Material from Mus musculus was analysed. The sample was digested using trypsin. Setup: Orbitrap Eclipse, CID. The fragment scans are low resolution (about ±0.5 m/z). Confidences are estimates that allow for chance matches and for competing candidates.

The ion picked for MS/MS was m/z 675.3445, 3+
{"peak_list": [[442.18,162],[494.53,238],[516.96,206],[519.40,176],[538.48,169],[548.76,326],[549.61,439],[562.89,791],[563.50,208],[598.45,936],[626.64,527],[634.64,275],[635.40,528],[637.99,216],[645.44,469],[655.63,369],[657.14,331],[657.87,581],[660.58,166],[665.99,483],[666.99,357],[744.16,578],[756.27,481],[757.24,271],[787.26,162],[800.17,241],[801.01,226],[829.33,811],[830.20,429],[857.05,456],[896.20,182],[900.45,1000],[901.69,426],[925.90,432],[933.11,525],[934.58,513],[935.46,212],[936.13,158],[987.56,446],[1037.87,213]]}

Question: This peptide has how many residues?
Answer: It has 14 residues.

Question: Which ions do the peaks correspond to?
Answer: 442.18 (b1) | 494.53 (b6++) | 519.40 (y8++) | 538.48 (y4) | 562.89 (b7++) | 598.45 (b8++) | 634.64 (y10++) | 744.16 (b10++) | 756.27 (b4) | 757.24 (b4 iso1) | 800.17 (b11++) | 829.33 (y6) | 830.20 (y6 iso1) | 857.05 (b12++) | 900.45 (y7) | 925.90 (b13++) | 987.56 (b6)

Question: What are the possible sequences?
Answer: (+304.21)-HQADAC(+57.02)HAYQIIHR
Est. probability: 0.99

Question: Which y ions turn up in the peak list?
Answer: y4, y6, y7, y8 and y10.

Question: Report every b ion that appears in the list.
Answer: b1, b4, b6, b7, b8, b10, b11, b12 and b13.